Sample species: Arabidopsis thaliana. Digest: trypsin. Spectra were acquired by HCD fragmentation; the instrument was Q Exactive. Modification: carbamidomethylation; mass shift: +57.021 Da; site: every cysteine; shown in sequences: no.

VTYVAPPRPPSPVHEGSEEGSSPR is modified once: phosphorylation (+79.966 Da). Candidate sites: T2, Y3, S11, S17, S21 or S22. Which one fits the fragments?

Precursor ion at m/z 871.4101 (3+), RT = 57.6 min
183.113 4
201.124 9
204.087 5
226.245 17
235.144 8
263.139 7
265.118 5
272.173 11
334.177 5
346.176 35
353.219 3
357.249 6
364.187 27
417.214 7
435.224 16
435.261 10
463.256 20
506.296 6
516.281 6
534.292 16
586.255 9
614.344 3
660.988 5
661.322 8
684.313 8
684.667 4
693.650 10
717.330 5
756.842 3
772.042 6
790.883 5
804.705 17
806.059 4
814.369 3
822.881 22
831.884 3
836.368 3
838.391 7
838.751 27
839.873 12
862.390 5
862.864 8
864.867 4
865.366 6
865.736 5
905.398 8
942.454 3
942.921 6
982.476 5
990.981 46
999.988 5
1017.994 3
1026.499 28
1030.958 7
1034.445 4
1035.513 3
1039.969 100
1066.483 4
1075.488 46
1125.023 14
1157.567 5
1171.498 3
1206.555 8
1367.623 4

The fragment evidence, y11(2+) at 586.255, y13(2+) at 684.313 and y9 at 905.398, agrees with S11 but not with S17. Placement on S11 fits b3 at 364.187, b4 at 463.256 and y19(2+) at 1039.969; placement on Y3 does not. S11 fits b3 at 364.187, b4 at 463.256 and y19(2+) at 1039.969; the alternative, T2, fails to. Modification site S11, peptide VTYVAPPRPPS(+79.97)PVHEGSEEGSSPR.

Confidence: confident, 99%
Peak annotations:
183.11: b2-18
201.12: b2
235.14: int(YV-28)
263.14: int(YV)
265.12: int(TY)
272.17: y2
334.18: int(YVA)
346.18: b3-18
364.19: b3
435.22: int(TYVA)
435.26: a4
463.26: b4
506.30: a5
516.28: b5-18
534.29: b5
586.26: y11(2+)
684.31: y13(2+)
804.71: y22(3+)
838.39: y23(3+)
838.75: parent-98(3+)
864.87: y16(2+)
865.37: y16(2+)+i
865.74: parent-17(3+)
905.40: y9
942.45: y18-98(2+)
942.92: y17(2+)
1026.50: y20-98(2+)
1030.96: y19-18(2+)
1034.45: y10
1039.97: y19(2+)
1066.48: y20-18(2+)
1075.49: y20(2+)
1125.02: y21(2+)
1157.57: y22-98(2+)
1171.50: y11
1206.56: y22(2+)
1367.62: y13